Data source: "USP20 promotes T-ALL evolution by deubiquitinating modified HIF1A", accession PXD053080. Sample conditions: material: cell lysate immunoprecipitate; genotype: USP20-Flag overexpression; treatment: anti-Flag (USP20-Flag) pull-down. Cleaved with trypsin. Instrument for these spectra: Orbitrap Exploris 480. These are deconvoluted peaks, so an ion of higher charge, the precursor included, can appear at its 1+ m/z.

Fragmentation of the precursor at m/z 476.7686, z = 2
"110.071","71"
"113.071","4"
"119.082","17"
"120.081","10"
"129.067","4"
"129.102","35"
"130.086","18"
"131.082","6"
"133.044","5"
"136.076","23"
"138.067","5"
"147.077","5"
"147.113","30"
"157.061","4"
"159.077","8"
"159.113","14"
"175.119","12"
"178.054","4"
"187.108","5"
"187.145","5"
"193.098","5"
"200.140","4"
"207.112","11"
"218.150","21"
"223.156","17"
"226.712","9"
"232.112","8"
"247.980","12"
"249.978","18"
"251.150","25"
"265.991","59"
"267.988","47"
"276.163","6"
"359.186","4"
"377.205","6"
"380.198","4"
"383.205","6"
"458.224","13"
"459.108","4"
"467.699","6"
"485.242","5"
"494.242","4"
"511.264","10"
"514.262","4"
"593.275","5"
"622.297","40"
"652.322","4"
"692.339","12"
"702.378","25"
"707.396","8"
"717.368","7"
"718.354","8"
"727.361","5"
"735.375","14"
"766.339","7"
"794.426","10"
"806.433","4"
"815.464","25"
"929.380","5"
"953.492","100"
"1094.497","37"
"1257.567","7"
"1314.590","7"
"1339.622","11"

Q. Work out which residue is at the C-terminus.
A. Lysine, written K.

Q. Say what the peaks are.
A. [(110.071, "imm(H)"), (129.102, "y1-H2O"), (130.086, "y1-NH3"), (147.113, "y1"), (200.140, "y2-H2O"), (218.150, "y2"), (223.156, "a2"), (251.150, "b2"), (359.186, "b6-H2O(2+)"), (380.198, "b3"), (494.242, "b4"), (622.297, "b5"), (702.378, "y6"), (717.368, "b6-H2O"), (718.354, "b6-NH3"), (735.375, "b6"), (815.464, "y7")]

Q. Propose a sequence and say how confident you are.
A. HLENQIAK
Probability correct: 0.90

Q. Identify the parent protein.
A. RB1-inducible coiled-coil protein 1 (RB1CC1, Q8TDY2), residues 1266 to 1273.

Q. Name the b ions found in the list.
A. b2, b3, b4, b5 and b6.